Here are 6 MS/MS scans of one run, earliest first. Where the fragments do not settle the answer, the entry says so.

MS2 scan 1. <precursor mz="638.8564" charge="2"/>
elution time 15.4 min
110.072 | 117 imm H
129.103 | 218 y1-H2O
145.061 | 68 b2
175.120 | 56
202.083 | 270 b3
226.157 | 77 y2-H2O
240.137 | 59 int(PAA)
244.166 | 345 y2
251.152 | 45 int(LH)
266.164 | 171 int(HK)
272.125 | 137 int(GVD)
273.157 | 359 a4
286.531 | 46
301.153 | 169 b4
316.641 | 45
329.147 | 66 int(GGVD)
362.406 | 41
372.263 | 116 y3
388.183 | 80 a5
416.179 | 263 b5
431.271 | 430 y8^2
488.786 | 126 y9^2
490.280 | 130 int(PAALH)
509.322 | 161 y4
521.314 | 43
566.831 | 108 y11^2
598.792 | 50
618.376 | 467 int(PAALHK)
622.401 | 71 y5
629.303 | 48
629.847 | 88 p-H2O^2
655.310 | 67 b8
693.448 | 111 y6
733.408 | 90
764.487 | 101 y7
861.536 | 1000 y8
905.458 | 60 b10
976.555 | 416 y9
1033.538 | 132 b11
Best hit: SGGVDPAALHKPK, 99%

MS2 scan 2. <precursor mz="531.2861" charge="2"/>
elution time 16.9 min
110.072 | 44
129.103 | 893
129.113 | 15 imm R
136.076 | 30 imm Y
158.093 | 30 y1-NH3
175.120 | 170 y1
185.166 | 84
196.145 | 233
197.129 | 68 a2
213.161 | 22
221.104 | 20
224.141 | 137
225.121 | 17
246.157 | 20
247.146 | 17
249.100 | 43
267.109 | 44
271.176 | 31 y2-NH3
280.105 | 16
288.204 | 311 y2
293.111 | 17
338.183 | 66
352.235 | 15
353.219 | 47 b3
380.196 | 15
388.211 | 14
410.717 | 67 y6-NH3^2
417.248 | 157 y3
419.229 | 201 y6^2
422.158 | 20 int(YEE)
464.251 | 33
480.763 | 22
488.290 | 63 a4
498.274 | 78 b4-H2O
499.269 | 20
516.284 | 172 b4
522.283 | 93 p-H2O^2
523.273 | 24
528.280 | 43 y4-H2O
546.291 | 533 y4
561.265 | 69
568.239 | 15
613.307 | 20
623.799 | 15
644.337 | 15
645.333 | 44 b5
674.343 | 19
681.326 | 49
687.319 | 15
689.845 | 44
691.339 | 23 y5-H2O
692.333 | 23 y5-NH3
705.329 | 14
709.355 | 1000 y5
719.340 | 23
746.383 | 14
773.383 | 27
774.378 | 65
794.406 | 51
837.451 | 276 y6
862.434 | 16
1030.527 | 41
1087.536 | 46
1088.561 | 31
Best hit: (pyro)-ELKYEELR, 75%; other, 25%

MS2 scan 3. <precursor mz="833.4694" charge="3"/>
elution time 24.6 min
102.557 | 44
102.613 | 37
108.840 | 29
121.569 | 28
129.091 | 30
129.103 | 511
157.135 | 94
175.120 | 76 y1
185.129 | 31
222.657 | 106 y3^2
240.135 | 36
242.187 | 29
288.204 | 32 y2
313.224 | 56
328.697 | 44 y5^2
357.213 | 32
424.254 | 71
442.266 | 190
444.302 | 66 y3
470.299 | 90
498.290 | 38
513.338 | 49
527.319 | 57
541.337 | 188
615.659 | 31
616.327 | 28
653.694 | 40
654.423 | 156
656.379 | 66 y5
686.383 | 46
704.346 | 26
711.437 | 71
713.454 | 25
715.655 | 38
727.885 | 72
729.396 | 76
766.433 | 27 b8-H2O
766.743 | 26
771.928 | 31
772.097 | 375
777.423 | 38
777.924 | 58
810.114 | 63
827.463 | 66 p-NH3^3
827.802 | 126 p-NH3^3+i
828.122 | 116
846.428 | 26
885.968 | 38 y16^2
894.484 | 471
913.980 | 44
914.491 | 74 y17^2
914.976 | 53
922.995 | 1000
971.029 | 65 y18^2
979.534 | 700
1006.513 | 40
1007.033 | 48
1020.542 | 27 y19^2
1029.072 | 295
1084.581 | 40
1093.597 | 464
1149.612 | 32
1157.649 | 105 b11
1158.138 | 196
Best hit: SLKEVLGGHVHQAGSLVEPDRLR picked at isotope +1, 70%; other, 30%

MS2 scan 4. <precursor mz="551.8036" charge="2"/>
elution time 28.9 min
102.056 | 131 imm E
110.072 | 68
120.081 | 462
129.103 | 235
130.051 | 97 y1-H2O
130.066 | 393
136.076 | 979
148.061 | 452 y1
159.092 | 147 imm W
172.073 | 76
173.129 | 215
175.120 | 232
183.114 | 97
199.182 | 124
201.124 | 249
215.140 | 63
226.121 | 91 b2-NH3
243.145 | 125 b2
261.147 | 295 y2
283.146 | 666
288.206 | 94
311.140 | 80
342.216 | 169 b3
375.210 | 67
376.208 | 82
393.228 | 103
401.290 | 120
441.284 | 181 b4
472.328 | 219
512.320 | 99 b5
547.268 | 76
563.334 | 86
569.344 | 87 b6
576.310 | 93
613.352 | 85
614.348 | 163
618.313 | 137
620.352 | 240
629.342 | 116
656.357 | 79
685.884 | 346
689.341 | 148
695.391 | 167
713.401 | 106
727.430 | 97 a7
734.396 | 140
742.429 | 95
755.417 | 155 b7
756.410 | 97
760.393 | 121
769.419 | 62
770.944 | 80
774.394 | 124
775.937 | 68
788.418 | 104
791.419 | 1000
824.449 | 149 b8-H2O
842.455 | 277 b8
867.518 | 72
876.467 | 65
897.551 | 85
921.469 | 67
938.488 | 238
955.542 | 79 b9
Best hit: NKVVAGWSLE, 99%

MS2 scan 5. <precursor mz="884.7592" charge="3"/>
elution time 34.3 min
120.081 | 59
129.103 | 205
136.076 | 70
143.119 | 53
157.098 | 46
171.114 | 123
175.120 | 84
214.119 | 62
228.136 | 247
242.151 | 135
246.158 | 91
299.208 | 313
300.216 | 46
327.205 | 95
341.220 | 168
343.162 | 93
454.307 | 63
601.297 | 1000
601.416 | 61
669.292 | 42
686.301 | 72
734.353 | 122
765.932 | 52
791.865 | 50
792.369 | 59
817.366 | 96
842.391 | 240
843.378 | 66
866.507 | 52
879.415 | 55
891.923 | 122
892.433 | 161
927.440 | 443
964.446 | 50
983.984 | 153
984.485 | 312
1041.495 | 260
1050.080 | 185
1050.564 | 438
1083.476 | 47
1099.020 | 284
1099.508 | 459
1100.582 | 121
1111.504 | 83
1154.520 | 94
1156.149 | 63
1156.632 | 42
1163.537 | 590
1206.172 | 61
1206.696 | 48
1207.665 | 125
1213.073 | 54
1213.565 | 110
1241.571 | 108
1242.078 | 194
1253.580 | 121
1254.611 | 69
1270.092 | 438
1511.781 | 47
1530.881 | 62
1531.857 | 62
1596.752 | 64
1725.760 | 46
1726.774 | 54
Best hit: unknown

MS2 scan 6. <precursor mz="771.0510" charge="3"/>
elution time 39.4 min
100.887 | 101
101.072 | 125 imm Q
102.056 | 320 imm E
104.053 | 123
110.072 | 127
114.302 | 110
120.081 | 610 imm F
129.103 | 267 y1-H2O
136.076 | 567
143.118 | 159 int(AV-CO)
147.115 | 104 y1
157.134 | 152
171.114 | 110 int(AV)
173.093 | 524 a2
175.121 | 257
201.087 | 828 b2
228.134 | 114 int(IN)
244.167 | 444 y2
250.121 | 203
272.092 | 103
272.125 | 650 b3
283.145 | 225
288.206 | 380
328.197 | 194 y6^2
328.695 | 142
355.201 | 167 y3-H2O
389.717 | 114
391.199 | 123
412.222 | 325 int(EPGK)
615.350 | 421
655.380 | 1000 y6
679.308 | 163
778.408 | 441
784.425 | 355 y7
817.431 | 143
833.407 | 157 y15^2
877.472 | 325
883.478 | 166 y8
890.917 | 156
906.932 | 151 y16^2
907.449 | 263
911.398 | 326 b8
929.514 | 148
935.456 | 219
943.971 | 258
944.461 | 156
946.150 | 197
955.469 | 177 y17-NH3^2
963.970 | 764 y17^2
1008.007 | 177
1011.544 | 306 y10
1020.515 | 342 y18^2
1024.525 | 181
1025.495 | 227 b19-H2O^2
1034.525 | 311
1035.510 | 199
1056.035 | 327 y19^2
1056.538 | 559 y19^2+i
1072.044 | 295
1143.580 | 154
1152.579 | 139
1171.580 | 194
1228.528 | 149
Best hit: AEAINFDQIFEGAVEPGKEPK and a sodium ion in place of a proton (+21.982 Da), position not fixed by the fragments, 90%

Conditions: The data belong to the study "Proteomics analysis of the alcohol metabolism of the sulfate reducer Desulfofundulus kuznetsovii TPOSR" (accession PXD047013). Sample source (organism): Desulfofundulus sp. TPOSR. Recorded for this sample: strain: TPOSR (DSM 110707); genome: GCF_011393055.1; material: cells; treatment: lactate (20 mM) as electron donor; time: mid-exponential phase. Peptides were generated by digestion with trypsin. Measured on Orbitrap Exploris 480 (HCD).